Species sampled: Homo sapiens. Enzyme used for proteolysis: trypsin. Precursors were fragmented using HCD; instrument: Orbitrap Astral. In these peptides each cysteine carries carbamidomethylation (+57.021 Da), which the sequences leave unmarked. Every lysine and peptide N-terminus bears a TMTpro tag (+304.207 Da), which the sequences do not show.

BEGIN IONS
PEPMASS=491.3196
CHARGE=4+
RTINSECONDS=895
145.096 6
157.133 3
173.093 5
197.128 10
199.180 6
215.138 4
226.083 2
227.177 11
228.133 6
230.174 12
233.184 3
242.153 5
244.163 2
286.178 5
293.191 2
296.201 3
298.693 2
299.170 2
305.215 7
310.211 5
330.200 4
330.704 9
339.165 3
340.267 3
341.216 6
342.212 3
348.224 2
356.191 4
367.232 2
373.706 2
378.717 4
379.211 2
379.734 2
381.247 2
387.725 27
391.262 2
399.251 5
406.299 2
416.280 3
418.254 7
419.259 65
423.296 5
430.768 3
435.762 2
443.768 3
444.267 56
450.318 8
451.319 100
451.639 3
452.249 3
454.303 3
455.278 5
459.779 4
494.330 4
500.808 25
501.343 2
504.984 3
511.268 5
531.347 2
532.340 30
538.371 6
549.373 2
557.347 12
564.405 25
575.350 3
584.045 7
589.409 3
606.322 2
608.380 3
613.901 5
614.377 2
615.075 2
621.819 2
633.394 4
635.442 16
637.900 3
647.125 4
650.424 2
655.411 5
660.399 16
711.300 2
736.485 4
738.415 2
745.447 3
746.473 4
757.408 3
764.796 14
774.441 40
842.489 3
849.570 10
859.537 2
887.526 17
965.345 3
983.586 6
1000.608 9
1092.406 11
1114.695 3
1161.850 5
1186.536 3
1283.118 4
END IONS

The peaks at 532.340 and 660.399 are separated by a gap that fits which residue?
Peak-to-peak difference 128.059; matches glutamine (Q), residue mass 128.059.

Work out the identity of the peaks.
451.319,y_1
564.405,y_2
635.442,y_3
736.485,y_4
849.570,y_5
538.371,y_7^2
419.259,b_1
532.340,b_2
660.399,b_3
774.441,b_4
887.526,b_5
1000.608,b_6
416.280,y_5-H2O^2
757.408,b_4-NH3
983.586,b_6-NH3
391.262,a_1
145.096,TA-CO internal
173.093,TA internal
197.128,LT-H2O internal
199.180,LL-CO internal
215.138,LT internal
227.177,LL internal
228.133,NL internal
286.178,LTA internal
341.216,NLL internal
356.191,LQN internal
454.303,NLLI internal
305.215,cleaved tag

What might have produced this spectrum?
NLQNLLILTAIK (99%)

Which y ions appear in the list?
y1, y2, y3, y4, y5 and y7.

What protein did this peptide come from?
Clathrin heavy chain 2 (CLTCL1, P53675), residues 1023 to 1034 (shared; other genes: 1).

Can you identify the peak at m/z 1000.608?
m/z 1000.608, ion b_6, the first 6 residues (NLQNLL), charge 1+.

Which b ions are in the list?
b1, b2, b3, b4, b5 and b6.